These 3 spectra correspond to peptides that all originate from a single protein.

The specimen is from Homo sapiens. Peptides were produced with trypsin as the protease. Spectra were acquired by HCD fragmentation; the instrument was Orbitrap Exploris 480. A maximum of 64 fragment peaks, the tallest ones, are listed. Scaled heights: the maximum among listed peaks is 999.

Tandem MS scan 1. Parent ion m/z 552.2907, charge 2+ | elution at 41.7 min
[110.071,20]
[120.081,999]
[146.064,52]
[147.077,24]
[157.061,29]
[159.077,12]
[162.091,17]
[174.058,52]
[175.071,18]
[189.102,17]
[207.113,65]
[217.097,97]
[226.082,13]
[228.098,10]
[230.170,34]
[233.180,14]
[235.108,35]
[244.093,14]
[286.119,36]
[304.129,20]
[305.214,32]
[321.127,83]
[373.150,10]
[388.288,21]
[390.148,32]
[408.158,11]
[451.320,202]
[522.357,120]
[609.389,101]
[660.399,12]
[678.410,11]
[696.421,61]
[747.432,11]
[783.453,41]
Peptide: [Acetyl]-MFSSSAK[TMTpro] 99%
Peak annotations: 120.081 (immonium F), 146.064 (a1), 147.077 (int(SS-CO)), 157.061 (int(SS-H2O)), 159.077 (int(SA)), 174.058 (b1), 175.071 (int(SS)), 207.113 (int(FS-CO)), 217.097 (int(FS-H2O)), 235.108 (int(FS)), 305.214 (intact tag), 321.127 (b2), 390.148 (b3-H2O), 408.158 (b3), 451.320 (y1), 522.357 (y2), 609.389 (y3), 678.410 (y4-H2O), 696.421 (y4), 783.453 (y5)

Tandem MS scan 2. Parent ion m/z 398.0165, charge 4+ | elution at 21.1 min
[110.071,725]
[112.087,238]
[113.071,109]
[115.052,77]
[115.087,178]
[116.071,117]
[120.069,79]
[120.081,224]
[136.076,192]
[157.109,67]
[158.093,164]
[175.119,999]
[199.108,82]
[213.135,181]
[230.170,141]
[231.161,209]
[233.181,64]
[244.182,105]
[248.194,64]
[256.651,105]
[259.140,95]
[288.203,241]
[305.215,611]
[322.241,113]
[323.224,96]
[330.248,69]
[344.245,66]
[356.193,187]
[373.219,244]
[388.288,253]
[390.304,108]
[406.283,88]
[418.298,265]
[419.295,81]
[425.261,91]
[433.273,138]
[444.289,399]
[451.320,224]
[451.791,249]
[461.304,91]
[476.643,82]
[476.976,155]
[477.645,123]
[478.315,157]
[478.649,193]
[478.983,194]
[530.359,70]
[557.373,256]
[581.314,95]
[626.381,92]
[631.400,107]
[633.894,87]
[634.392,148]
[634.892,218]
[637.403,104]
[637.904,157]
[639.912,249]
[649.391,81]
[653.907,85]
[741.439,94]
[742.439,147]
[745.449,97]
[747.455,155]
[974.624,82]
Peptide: [TMTpro]-RILPK[TMTpro]PTR 95%
Peak annotations: 112.087 (immonium R-NH3), 157.109 (y1-H2O), 158.093 (y1-NH3), 175.119 (y1), 231.161 (b1++), 259.140 (y2-NH3), 305.215 (intact tag), 344.245 (b3++), 356.193 (y3-NH3), 373.219 (y3), 406.283 (b5+++), 451.791 (y5++), 530.359 (parent+++), 557.373 (b2-NH3)

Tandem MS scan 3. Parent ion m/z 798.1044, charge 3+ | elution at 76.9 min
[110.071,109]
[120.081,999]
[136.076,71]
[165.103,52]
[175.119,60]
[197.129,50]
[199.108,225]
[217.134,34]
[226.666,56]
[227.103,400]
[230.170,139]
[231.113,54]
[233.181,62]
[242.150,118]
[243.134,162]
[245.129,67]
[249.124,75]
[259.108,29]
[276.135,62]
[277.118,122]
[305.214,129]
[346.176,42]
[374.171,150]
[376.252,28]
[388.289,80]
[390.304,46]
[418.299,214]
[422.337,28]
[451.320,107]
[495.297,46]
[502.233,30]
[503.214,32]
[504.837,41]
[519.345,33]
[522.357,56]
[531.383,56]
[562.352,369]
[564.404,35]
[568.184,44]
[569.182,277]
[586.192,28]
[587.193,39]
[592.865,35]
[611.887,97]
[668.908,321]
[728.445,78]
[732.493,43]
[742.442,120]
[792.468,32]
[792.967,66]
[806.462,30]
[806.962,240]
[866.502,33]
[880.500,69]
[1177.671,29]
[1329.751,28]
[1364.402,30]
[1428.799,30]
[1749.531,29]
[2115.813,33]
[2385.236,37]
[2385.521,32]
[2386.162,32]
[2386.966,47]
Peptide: [TMTpro]-LTGK[TMTpro]DVNFEFPEFQL 99%
Peak annotations: 120.081 (immonium F), 199.108 (int(PE-CO)), 217.134 (int(FP-CO)), 227.103 (int(PE)), 242.150 (y2-H2O), 243.134 (y2-NH3), 245.129 (int(FP)), 249.124 (int(FE-CO)), 259.108 (int(FE-H2O)), 276.135 (int(FQ)), 277.118 (int(FE)), 305.214 (intact tag), 374.171 (int(EFP)), 390.304 (a1), 418.299 (b1), 502.233 (int(PEFQ)), 503.214 (int(EFPE)), 504.837 (b4++), 519.345 (b2), 562.352 (b5++), 611.887 (b6++), 668.908 (b7++), 742.442 (b8++), 806.962 (b9++), 880.500 (b10++)

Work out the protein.
Small ribosomal subunit protein eS7 (RPS7, P62081).

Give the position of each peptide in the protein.
MFSSSAK (1-7), RILPKPTR (99-106), LTGKDVNFEFPEFQL (180-194).

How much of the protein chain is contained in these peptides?
Of the 194 residues in the protein, the peptides cover 30, or 15%.